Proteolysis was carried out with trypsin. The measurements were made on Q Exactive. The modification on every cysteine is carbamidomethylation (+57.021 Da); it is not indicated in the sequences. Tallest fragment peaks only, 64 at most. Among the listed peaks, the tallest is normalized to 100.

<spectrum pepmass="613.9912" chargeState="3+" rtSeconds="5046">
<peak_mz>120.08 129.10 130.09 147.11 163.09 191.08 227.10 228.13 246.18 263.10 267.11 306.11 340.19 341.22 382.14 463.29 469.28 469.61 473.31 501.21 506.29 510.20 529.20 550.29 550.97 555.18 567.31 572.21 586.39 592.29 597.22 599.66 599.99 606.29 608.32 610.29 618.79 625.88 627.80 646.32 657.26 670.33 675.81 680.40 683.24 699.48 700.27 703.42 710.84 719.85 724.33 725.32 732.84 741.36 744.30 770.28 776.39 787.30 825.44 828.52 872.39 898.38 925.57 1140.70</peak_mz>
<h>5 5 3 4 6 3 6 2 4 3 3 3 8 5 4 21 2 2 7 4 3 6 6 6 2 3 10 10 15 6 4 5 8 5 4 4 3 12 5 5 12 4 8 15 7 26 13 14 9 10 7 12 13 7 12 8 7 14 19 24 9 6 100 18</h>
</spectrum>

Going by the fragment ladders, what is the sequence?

The uncharged mass of the precursor at m/z 613.9912 (3+) is 1838.952 Da.

The y ions, taken from the C-terminus, build up from water plus a proton (19.018):
y1 147.11: +128.09 = K
y2 246.18: +99.07 = V
y4 473.31: +227.13 = a gap that could be A + R, or L/I + N, or Q + V
y5 586.39: +113.08 = L/I
y6 699.48: +113.09 = L/I
y7 828.52: +129.04 = E
y8 925.57: +97.05 = P
y10 1140.70: +215.13 = a gap that could be K + S
Whole peptide (MH+) minus the last y ion: 699.26 = a stretch that the mass alone does not identify

Start at 1.007 (a proton) and follow the b series from the N-terminus:
b1 191.08: +190.07 = F with the terminal +43.01
b2 306.11: +115.03 = D
b4 572.21: +266.10 = a gap that could be E + H
b5 700.27: +128.06 = Q
b6 787.30: +87.03 = S

From b 787.30, y 925.57 and the neutral mass: 128.10 = K

Result: [Carbamyl]-FD[gap 266.10]QSKPELL[gap 227.13]VK, incomplete where a mass is shown. Mass does not tell L from I, so L stands for either.

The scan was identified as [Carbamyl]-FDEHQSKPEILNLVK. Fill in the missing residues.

The gap of 266.10 is EH, calculated 266.102.
The gap of 227.13 is NL, calculated 227.127.
Calculated mass 1838.953 Da; observed 1838.952 Da.

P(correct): 90%
Assigned peaks: 147.11 y1; 246.18 y2; 473.31 y4; 586.39 y5; 699.48 y6; 828.52 y7; 925.57 y8; 463.29 y8^2; 1140.70 y10; 703.42 y12^2; 469.28 y12^3; 825.44 y14^2; 191.08 b1; 306.11 b2; 572.21 b4; 700.27 b5; 787.30 b6; 627.80 b10^2; 741.36 b12^2; 129.10 y1-H2O; 130.09 y1-NH3; 625.88 y11-H2O^2; 683.24 b5-NH3; 770.28 b6-NH3; 898.38 b7-NH3; 618.79 b10-H2O^2; 732.84 b12-NH3^2; 163.09 a1; 608.32 prec-NH3^3; 227.10 int. PE; 228.13 int. LN; 267.11 int. EH; 340.19 int. PEI; 341.22 int. ILN; 382.14 int. DEH; 510.20 int. DEHQ; 567.31 int. PEILN; 680.40 int. PEILNL; 120.08 immonium F